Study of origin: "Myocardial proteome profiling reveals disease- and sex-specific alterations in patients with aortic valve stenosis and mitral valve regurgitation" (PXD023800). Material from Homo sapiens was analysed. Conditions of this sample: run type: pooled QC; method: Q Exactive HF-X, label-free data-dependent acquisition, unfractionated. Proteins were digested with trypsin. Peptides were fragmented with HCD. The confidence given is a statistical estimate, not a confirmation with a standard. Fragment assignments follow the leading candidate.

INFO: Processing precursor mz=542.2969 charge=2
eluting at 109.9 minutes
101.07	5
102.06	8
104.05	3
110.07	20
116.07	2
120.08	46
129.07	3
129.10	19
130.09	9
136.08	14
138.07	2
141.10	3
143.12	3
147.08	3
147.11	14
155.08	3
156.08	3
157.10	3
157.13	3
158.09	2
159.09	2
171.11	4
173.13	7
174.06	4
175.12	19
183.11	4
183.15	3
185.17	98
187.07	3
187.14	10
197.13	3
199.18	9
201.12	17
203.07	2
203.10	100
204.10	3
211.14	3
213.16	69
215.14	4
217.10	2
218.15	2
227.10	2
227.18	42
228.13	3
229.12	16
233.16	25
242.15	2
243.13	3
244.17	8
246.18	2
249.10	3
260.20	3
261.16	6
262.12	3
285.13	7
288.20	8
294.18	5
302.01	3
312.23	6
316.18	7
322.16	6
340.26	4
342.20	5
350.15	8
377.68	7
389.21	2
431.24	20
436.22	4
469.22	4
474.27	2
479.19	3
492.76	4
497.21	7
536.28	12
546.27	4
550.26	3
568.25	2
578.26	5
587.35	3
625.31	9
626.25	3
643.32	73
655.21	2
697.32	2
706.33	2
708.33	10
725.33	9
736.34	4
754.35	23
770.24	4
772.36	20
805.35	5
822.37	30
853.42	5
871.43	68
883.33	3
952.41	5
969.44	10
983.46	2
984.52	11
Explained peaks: 147.11: y(1) | 294.18: y(2) | 431.24: y(3) | 546.27: y(4) | 643.32: y(5) | 322.16: y(5)^2 | 772.36: y(6) | 871.43: y(7) | 436.22: y(7)^2 | 984.52: y(8) | 492.76: y(8)^2 | 213.16: b(2) | 312.23: b(3) | 129.10: y(1)-H2O | 130.09: y(1)-NH3 | 625.31: y(5)-H2O | 754.35: y(6)-H2O | 377.68: y(6)-H2O^2 | 853.42: y(7)-H2O | 185.17: a(2) | 201.12: VE-CO internal | 227.10: EP internal | 229.12: VE internal | 285.13: HF internal | 342.20: LVE internal | 350.15: PDH internal | 479.19: EPDH internal | 497.21: PDHF internal | 102.06: immonium E | 110.07: immonium H | 120.08: immonium F
Suggested sequence: VLVEPDHFK (prob. 99%)
PTMs: none
Error: +3.0 ppm
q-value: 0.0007
Taxon: Homo sapiens
Cleavage: one end was not made by the enzyme
Residues whose order the peaks leave open: none